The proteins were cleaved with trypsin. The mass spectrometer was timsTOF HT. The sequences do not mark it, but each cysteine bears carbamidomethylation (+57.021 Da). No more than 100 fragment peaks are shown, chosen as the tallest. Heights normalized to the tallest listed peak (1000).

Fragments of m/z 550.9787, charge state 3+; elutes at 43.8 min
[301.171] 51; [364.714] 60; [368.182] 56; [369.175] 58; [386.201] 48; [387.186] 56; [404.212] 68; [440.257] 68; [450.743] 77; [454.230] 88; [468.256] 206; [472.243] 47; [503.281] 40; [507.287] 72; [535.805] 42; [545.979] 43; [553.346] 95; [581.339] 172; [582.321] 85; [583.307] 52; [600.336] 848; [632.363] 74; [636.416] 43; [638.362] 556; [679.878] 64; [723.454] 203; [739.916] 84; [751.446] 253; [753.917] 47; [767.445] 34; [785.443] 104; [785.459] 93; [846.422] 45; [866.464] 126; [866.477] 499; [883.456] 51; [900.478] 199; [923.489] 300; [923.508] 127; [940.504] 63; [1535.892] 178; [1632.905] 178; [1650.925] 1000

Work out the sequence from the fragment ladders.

With m/z 550.9787 and charge 3+, the precursor has a neutral mass of 1649.914 Da.

y ladder from the C-terminus, baseline water + proton = 19.018:
y ion 404.212: +385.194 = a gap that this step does not resolve
y ion 503.281: +99.069 = V
y ion 600.336: +97.055 = P
y ion 785.459: +185.123 = perhaps G + K (order unknown)
y ion 900.478: +115.019 = a mass that would fit D
y ion 1535.892: +635.414 = a gap that this step does not resolve
Interval from the last y ion to the full peptide (MH+): 115.03 = D

The b ladder begins at 1.007 (a proton) and is read from the N-terminus:
b ion 468.256: +467.249 = a gap that this step does not resolve
b ion 581.339: +113.083 = L/I
b ion 638.362: +57.023 = G
b ion 751.446: +113.084 = L/I
b ion 866.477: +115.031 = a mass that would fit D
b ion 923.489: +57.012 = G

Joining the ladders at b 468.256 and y 1535.892: 352.22 = a gap that this step does not resolve
Joining the ladders at b 923.489 and y 600.336: 128.10 = K

Sequence with mass gaps: D<gap 352.22>LGL<gap 115.031>GKPV<gap 385.194>. Leu and Ile weigh the same, so both are written L.

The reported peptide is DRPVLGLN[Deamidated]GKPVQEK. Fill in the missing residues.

- RPV: calculated 352.222, observed 352.22
- N[Deamidated]: calculated 115.027, observed 115.031
- QEK: calculated 385.196, observed 385.194
The peptide's calculated mass is 1649.910 Da.

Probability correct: 99%
Interpreted peaks:
- y6^2, 364.71
- y3-18, 386.20
- y3-17, 387.19
- y3, 404.21
- y8^2, 450.74
- int(PVQE), 454.23
- b4, 468.26
- y4, 503.28
- y9^2, 507.29
- y10^2, 535.81
- a5, 553.35
- b5, 581.34
- y5-18, 582.32
- y5-17, 583.31
- y5, 600.34
- b6, 638.36
- b13-17^2, 679.88
- a7, 723.45
- b7, 751.45
- y7-18, 767.45
- y7, 785.46
- b8, 866.48
- y8-17, 883.46
- y8, 900.48
- b9, 923.49
- y14, 1535.89
- prec, 1650.93